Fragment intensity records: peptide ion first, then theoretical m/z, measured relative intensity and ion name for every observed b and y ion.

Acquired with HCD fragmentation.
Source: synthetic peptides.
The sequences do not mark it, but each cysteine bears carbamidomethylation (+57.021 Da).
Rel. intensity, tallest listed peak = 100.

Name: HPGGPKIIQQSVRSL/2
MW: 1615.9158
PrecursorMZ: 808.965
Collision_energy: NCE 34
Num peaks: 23
110.0706 22 immonium H
132.1019 2 y1+
235.1190 73 b2+
292.1404 2 b3+
349.1619 3 b4+
375.2350 2 y3+
561.3355 3 y5+
572.3171 2 b11++
634.8879 5 y11++
663.3986 10 y12++
689.3940 6 y6+
691.9094 23 y13++
740.4357 100 y14++
743.4178 7 b14++
800.4777 57 b8+
817.4526 18 y7+
930.5367 28 y8+
1043.6207 18 y9+
1171.7157 3 y10+
1268.7686 11 y11+
1325.7899 40 y12+
1382.8114 58 y13+
1479.8641 14 y14+

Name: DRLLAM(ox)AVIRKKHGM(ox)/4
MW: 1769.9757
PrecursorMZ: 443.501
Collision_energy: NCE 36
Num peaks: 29
166.0532 14 y1+
223.0747 14 y2+
249.6554 1 b4++
258.1464 1 y6+++
272.1353 36 b2+
285.1739 5 b5++
308.6654 1 y5++
328.8639 2 y8+++
352.5429 3 y9+++
358.6916 7 b6++
360.1336 19 y3+
385.2194 89 b3+
386.7160 3 y6++
394.2102 3 b7++
401.5547 4 y10+++
425.2338 5 y11+++
443.2580 27 y7++
488.2286 2 y4+
492.7922 33 y8++
498.3035 84 b4+
500.6231 2 y13+++
528.3108 100 y9++
569.3406 87 b5+
601.8285 34 y10++
637.3470 15 y11++
716.3760 5 b6+
772.4247 3 y6+
787.4131 2 b7+
885.5087 2 y7+

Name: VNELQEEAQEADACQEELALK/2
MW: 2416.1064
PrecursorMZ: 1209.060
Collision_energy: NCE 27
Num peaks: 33
147.1128 16 y1+
214.1186 26 b2+
260.1969 33 y2+
331.2340 58 y3+
343.1612 100 b3+
444.3181 29 y4+
456.2453 42 b4+
573.3607 25 y5+
584.3038 35 b5+
702.4033 19 y6+
713.3464 35 b6+
830.4618 19 y7+
842.3890 34 b7+
913.4261 34 b8+
981.4415 7 y17++
990.4924 36 y8+
1037.9835 4 y18++
1041.4847 19 b9+
1061.5295 43 y9+
1102.5048 3 y19++
1159.5262 3 y20++
1170.5273 20 b10+
1176.5565 58 y10+
1241.5645 9 b11+
1247.5936 75 y11+
1356.5914 7 b12+
1376.6362 62 y12+
1427.6285 4 b13+
1504.6948 43 y13+
1575.7319 53 y14+
1704.7745 25 y15+
1833.8171 18 y16+
1961.8757 6 y17+